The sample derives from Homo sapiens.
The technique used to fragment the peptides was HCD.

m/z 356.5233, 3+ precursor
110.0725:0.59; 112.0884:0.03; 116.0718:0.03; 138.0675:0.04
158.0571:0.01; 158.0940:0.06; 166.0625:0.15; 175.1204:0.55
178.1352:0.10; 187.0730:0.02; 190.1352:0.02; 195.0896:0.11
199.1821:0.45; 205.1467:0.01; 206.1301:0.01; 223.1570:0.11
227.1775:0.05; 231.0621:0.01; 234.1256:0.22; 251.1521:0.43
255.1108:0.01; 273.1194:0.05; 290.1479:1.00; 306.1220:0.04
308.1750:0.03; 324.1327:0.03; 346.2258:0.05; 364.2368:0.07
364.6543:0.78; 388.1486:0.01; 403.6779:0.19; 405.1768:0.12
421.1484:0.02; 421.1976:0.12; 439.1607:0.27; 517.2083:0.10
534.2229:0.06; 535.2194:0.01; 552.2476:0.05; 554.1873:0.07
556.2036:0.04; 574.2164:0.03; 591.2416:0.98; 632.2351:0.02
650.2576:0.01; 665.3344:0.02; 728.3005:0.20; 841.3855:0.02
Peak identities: 175.12 -> y1, 290.15 -> y2, 405.18 -> y3, 534.22 -> y4, 591.24 -> y5, 728.30 -> y6, 364.65 -> y6++, 841.39 -> y7, 421.20 -> y7++, 227.18 -> b2, 158.09 -> y1-NH3, 273.12 -> y2-NH3, 388.15 -> y3-NH3, 574.22 -> y5-NH3, 199.18 -> a2, 187.07 -> GE internal, 195.09 -> HG internal, 223.16 -> LH-CO internal, 231.06 -> DD internal, 251.15 -> LH internal, 306.12 -> HGE-H2O internal, 308.18 -> LHG internal, 324.13 -> HGE internal, 364.24 -> ILH internal, 439.16 -> HGED internal, 110.07 -> Imm-H, 112.09 -> Imm-R-NH3
Call: LILHGEDDR (secure)
Mods: none
Precursor error: +6.9 ppm
Protein match: Protein ABHD12B (ABHD12B, Q7Z5M8)
Protein positions: 297-305
Organism: Homo sapiens
Order not fixed by the main ion series: none